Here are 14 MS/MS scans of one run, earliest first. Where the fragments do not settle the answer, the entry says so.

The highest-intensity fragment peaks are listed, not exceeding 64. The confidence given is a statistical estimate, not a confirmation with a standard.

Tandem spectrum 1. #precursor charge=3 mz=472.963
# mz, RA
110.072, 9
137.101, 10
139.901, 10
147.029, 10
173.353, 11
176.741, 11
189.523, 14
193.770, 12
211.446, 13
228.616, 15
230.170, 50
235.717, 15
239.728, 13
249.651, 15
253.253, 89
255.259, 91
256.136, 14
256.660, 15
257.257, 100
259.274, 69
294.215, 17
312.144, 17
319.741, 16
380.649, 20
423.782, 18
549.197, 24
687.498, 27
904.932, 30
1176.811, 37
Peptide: no confident match

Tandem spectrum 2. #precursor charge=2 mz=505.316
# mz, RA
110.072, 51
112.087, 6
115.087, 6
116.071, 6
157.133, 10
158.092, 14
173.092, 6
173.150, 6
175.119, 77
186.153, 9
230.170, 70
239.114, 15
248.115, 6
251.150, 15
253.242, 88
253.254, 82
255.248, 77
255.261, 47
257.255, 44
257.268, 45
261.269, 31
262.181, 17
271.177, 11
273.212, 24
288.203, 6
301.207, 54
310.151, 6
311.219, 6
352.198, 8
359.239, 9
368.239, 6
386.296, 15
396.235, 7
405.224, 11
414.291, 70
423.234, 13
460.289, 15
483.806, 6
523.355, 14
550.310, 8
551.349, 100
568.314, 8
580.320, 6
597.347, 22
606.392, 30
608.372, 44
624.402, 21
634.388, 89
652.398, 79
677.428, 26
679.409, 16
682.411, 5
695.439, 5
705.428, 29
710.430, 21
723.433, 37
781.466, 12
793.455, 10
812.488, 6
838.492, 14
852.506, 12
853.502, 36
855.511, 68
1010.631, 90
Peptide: unknown
Part of the spectrum fits: [TMT6plex]-ALHTAIR [z=2] - 175.119 = y1 | 288.203 = y2 | 359.239 = y3 | 414.291 = b2 | 460.289 = y4 | 551.349 = b3 | 597.347 = y5 | 652.398 = b4 | 710.430 = y6 | 723.433 = b5

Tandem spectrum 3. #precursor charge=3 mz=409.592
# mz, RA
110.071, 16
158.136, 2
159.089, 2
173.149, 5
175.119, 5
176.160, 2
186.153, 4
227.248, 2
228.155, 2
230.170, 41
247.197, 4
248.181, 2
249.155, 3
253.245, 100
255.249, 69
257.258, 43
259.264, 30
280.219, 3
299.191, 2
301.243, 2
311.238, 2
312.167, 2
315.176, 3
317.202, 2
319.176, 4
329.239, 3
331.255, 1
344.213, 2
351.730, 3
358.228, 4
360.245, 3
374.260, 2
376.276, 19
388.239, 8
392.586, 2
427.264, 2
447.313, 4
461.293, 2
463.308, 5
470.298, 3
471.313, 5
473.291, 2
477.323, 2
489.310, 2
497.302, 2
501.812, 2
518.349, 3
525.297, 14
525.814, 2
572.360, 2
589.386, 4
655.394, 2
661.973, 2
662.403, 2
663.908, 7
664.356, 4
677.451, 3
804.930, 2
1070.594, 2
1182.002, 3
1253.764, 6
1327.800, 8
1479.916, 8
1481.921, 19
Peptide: [TMT6plex]-SAHIAAAK[TMT6plex] (prob. 0.90)
PTMs: a TMT 6/10/11-plex tag on the N-terminus and a TMT 6/10/11-plex tag on K8 | Bonds covered: 7 of 7
Annotated peaks: 110.071 = imm H | 230.170 = intact tag | 317.202 = b1 | 360.245 = a2 | 376.276 = y1 | 388.239 = b2 | 447.313 = y2 | 497.302 = a3 | 518.349 = y3 | 525.297 = b3 | 572.360 = y4-17 | 589.386 = y4

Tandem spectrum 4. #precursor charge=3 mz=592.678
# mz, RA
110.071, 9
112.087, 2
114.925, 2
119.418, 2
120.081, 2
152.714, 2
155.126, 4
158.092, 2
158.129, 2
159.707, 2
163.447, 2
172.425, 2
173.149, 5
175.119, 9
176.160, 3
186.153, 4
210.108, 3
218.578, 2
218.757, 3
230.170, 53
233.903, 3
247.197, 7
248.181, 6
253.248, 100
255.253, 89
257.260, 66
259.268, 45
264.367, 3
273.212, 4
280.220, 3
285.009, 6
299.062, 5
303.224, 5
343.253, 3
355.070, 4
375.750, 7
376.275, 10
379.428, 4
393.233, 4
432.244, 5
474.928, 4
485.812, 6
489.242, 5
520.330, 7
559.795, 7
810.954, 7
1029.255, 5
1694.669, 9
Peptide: not identified

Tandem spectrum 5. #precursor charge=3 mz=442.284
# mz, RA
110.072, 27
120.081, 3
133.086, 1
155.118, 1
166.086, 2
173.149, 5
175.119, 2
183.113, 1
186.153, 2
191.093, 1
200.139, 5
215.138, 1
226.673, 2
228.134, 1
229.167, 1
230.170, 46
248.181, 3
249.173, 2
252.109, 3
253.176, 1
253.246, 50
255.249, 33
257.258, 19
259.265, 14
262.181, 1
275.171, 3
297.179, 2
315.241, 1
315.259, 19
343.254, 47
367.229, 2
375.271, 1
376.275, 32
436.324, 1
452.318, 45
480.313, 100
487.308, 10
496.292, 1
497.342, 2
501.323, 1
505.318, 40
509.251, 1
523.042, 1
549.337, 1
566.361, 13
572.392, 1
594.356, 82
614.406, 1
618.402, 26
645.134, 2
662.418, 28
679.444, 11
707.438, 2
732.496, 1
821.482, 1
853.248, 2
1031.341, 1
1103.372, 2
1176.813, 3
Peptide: [TMT6plex]-IHNIIEK[TMT6plex] (prob. 0.90)
PTMs: a TMT 6/10/11-plex tag on the N-terminus and a TMT 6/10/11-plex tag on K7 | Bonds covered: 6 of 6
Annotated peaks: 110.072 = imm H | 200.139 = internal NI-28 | 228.134 = internal NI | 230.170 = intact tag | 252.109 = internal HN | 315.259 = a1 | 343.254 = b1 | 376.275 = y1 | 452.318 = a2 | 480.313 = b2 | 487.308 = y2-18 | 505.318 = y2 | 566.361 = a3 | 594.356 = b3 | 618.402 = y3 | 679.444 = a4 | 707.438 = b4

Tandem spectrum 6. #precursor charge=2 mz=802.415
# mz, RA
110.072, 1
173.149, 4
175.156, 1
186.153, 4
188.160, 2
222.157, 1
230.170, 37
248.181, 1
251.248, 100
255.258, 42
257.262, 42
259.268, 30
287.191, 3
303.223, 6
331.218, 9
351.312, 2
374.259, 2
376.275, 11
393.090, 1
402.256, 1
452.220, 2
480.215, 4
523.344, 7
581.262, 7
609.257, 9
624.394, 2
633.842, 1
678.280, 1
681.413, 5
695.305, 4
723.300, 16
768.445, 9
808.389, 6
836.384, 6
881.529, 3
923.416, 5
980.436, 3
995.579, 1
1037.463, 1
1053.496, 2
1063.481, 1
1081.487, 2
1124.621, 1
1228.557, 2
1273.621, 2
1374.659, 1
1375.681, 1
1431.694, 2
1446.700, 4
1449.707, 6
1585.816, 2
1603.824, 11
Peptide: [+229.1629]-TC[+45.9877]ENLSGTFK[+229.1629] (prob. 0.90)
Annotated peaks: 230.170 = intact tag | 303.223 = a1 | 331.218 = b1 | 376.275 = y1 | 393.090 = internal C[+45.9877]EN | 452.220 = a2 | 480.215 = b2 | 523.344 = y2 | 581.262 = a3 | 609.257 = b3 | 624.394 = y3 | 681.413 = y4 | 695.305 = a4 | 723.300 = b4 | 768.445 = y5 | 808.389 = a5 | 836.384 = b5 | 881.529 = y6 | 923.416 = b6 | 980.436 = b7 | 995.579 = y7 | 1053.496 = a8 | 1063.481 = b8-18 | 1081.487 = b8 | 1124.621 = y8 | 1228.557 = b9 | 1273.621 = y9 | 1603.824 = precursor

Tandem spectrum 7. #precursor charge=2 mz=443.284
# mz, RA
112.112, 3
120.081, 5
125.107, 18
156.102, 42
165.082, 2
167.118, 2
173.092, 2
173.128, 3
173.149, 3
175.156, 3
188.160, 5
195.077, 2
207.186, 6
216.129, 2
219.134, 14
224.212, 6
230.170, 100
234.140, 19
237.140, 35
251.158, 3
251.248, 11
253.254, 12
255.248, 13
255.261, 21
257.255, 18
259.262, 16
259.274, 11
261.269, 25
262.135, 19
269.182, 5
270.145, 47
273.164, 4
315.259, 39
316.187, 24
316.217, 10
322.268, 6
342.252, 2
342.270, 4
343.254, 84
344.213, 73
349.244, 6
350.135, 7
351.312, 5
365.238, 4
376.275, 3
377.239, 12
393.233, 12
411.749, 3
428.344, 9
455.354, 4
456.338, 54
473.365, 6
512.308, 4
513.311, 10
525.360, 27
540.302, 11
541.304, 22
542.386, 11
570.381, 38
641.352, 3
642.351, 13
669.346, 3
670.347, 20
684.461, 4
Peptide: unidentified

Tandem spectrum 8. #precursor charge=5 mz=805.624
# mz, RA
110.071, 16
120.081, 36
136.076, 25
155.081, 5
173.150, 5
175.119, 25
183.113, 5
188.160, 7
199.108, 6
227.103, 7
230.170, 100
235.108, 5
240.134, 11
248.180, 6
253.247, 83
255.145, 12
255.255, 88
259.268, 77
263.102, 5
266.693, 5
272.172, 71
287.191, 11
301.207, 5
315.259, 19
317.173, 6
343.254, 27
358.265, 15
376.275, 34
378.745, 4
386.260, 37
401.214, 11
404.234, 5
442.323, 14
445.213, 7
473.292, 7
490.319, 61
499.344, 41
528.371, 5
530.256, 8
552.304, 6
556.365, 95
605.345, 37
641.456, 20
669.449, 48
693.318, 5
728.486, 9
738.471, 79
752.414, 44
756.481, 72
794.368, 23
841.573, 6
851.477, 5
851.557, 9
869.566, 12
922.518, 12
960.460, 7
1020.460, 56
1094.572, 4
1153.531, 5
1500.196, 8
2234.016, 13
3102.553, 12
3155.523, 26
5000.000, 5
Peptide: not identified

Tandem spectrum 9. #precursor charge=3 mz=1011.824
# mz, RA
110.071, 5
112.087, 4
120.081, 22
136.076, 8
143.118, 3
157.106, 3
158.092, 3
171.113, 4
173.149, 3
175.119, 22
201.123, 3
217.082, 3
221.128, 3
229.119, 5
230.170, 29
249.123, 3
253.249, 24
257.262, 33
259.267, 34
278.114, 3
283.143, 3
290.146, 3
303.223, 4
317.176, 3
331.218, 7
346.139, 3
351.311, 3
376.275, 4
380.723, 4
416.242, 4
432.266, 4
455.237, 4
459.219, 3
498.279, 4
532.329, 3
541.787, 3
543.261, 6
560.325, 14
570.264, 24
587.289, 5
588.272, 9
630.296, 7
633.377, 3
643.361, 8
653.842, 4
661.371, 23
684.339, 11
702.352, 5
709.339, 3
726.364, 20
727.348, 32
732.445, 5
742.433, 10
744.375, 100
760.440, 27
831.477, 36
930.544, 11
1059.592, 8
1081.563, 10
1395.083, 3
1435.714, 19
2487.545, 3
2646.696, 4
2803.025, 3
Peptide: [TMT6plex]-TTQTVAVEFDTFYNAAWDPSNRDR (prob. 0.90)
PTMs: a TMT 6/10/11-plex tag on the N-terminus | Bonds covered: 11 of 23
Annotated peaks: 112.087 = imm R-17 | 120.081 = imm F | 136.076 = imm Y | 143.118 = internal VA-28 | 158.092 = y1-17 | 171.113 = internal VA | 175.119 = y1 | 201.123 = internal TV | 217.082 = internal DT | 221.128 = internal TF-28 | 229.119 = internal VE | 230.170 = intact tag | 249.123 = internal TF | 278.114 = internal YN | 290.146 = y2 | 303.223 = a1 | 331.218 = b1 | 432.266 = b2 | 455.237 = internal PSNR | 532.329 = a3 | 543.261 = y4-17 | 560.325 = b3 | 570.264 = internal PSNRD | 630.296 = y5-17 | 633.377 = a4 | 643.361 = b4-18 | 661.371 = b4 | 726.364 = y6-18 | 727.348 = y6-17 | 732.445 = a5 | 742.433 = b5-18 | 744.375 = y6 | 760.440 = b5 | 831.477 = b6 | 930.544 = b7 | 1059.592 = b8

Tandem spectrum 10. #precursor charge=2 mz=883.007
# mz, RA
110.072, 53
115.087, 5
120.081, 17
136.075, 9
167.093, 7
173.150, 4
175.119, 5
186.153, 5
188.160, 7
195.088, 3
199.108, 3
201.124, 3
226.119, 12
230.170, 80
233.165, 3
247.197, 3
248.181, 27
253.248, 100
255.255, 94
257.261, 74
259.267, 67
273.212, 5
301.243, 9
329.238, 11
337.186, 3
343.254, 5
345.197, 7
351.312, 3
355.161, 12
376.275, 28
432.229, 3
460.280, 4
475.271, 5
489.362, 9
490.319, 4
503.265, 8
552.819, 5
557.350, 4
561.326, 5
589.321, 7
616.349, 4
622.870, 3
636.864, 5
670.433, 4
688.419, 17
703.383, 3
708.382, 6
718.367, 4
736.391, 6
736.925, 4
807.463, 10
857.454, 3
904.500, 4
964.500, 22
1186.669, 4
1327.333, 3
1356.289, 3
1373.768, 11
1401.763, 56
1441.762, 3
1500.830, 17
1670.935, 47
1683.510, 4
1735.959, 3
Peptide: [TMT6plex]-VMEFLDIPTNK[TMT6plex] (prob. 0.80)
Annotated peaks: 120.081 = imm F | 230.170 = intact tag | 301.243 = a1 | 329.238 = b1 | 376.275 = y1 | 460.280 = b2 | 490.319 = y2 | 561.326 = a3 | 589.321 = b3 | 688.419 = y4 | 736.391 = b4 | 964.500 = b6

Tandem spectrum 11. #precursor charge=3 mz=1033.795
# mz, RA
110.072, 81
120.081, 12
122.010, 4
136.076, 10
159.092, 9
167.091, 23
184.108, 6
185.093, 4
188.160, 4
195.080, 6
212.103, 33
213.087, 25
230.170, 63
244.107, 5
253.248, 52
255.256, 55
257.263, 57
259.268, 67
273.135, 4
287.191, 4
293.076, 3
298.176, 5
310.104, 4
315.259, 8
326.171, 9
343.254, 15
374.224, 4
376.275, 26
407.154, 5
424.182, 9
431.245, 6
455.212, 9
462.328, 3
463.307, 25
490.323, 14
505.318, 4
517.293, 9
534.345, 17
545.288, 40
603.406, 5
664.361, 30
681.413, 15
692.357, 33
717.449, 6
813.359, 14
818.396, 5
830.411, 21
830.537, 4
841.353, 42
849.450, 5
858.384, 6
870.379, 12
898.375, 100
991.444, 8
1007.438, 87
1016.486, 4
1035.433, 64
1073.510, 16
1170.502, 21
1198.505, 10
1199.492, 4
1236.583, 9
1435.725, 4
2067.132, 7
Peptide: [+229.1629]-GSGNFC[+45.9877]GHYPNPDIEYGWC[+45.9877]FASK[+229.1629] (prob. 0.90)
Annotated peaks: 110.072 = imm H | 120.081 = imm F | 136.076 = imm Y | 159.092 = imm W | 184.108 = internal PN-28 | 185.093 = internal PD-28 | 212.103 = internal PN | 213.087 = internal PD | 230.170 = intact tag | 244.107 = internal GW | 287.191 = b1 | 326.171 = internal PDI | 374.224 = b2 | 376.275 = y1 | 424.182 = internal PNPD | 431.245 = b3 | 455.212 = internal PDIE | 463.307 = y2 | 517.293 = a4 | 534.345 = y3 | 545.288 = b4 | 664.361 = a5 | 681.413 = y4 | 692.357 = b5 | 813.359 = a6 | 830.411 = y5 | 841.353 = b6 | 870.379 = a7 | 898.375 = b7 | 1007.438 = a8 | 1016.486 = y6 | 1035.433 = b8 | 1073.510 = y7 | 1170.502 = a9 | 1198.505 = b9 | 1236.583 = y8

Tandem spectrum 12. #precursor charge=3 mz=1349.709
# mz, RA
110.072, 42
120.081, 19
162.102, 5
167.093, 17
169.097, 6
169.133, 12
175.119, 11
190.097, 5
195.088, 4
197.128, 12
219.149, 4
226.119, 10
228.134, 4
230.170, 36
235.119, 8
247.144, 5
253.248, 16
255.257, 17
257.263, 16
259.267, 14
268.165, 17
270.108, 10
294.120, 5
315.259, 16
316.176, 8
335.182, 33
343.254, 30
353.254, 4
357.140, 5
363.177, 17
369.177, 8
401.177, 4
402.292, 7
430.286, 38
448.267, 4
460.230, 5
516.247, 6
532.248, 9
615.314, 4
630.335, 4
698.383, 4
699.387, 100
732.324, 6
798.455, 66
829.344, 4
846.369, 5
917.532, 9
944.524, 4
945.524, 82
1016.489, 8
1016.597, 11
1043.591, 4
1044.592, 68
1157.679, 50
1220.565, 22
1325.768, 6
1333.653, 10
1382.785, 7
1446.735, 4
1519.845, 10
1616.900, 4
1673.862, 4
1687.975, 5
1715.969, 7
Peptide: [TMT6plex]-LSPGDVFVIPAGHPVAINASSDLNLIGFGINAENNER (prob. 0.99)
PTMs: a TMT 6/10/11-plex tag on the N-terminus | Bonds covered: 20 of 36
Annotated peaks: 110.072 = imm H | 120.081 = imm F | 167.093 = internal GH-28 | 169.097 = internal PA | 169.133 = internal PV-28 | 175.119 = y1 | 195.088 = internal GH | 197.128 = internal PV | 219.149 = internal VF-28 | 226.119 = internal PAG | 228.134 = internal IN | 230.170 = intact tag | 235.119 = internal HP | 247.144 = internal VF | 268.165 = internal PVA | 270.108 = internal PGD | 315.259 = a1 | 343.254 = b1 | 357.140 = internal SPGD | 363.177 = internal PAGH | 369.177 = internal PGDV | 401.177 = y3-17 | 402.292 = a2 | 430.286 = b2 | 460.230 = internal PAGHP | 516.247 = internal PGDVF | 532.248 = y4 | 615.314 = internal PGDVFV | 699.387 = b5 | 732.324 = y6 | 798.455 = b6 | 829.344 = y7-17 | 846.369 = y7 | 917.532 = a7 | 945.524 = b7 | 1016.597 = a8 | 1044.592 = b8 | 1157.679 = b9 | 1220.565 = y11 | 1325.768 = b11 | 1333.653 = y12 | 1382.785 = b12 | 1446.735 = y13 | 1519.845 = b13 | 1616.900 = b14 | 1673.862 = y15 | 1687.975 = a15 | 1715.969 = b15

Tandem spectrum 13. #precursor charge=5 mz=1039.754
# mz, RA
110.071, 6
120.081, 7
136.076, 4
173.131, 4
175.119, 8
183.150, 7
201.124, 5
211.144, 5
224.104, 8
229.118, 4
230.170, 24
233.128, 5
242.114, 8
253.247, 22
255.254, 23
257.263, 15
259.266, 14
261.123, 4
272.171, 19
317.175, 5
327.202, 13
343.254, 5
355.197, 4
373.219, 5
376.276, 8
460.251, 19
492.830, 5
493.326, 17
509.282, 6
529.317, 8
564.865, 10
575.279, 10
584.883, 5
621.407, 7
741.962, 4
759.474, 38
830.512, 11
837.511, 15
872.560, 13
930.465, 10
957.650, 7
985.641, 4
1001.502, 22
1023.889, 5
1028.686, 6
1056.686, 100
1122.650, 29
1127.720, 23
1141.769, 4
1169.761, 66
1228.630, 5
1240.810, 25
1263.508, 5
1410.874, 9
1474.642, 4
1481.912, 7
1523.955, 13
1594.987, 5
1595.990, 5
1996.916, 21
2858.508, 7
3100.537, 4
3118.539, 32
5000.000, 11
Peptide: unassigned

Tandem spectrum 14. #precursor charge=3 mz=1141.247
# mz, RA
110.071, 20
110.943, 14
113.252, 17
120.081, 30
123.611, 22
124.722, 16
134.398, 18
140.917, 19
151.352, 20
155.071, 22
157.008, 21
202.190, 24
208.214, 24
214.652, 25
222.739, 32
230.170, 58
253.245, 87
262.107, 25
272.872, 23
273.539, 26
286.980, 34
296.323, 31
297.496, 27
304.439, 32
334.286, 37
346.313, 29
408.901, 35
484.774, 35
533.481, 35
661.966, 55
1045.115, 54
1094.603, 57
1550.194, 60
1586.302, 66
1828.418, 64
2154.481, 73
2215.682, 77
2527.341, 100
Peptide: unknown

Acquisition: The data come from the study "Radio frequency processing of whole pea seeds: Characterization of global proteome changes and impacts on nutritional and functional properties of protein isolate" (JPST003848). The sample under study is from Lathyrus oleraceus subsp. oleraceus. Conditions of this sample: material: seed protein isolate. enzyme=trypsin. Instrument = Q Exactive.